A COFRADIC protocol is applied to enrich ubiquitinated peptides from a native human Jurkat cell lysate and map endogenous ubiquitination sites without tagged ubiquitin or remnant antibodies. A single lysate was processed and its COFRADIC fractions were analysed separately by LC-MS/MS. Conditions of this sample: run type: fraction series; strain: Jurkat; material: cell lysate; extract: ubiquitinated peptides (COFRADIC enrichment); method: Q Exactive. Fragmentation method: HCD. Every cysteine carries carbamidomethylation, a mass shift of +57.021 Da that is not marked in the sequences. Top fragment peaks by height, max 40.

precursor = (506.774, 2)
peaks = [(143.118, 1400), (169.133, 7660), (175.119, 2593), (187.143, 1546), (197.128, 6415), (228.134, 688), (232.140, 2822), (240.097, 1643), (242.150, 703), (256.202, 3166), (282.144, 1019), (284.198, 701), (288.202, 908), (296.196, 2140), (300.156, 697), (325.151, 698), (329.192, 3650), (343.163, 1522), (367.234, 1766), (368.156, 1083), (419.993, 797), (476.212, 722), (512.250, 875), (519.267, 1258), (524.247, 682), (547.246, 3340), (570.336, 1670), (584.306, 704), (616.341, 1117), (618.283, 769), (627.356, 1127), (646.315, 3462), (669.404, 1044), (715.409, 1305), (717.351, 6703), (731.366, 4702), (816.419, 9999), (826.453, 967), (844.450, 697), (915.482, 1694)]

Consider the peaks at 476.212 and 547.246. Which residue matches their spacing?
The two peaks differ by 71.034; this matches alanine (A), residue mass 71.037.

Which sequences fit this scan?
PVVAVAEDGR
Reliability: 99%

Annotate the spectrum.
ion	m/z
y1	175.119
y2	232.140
y4	476.212
y5	547.246
y6	646.315
y7	717.351
y8	816.419
y9	915.482
b2	197.128
b3	296.196
b4	367.234
a2	169.133
int. AVA	242.150
int. VAE-H2O	282.144
int. VAE	300.156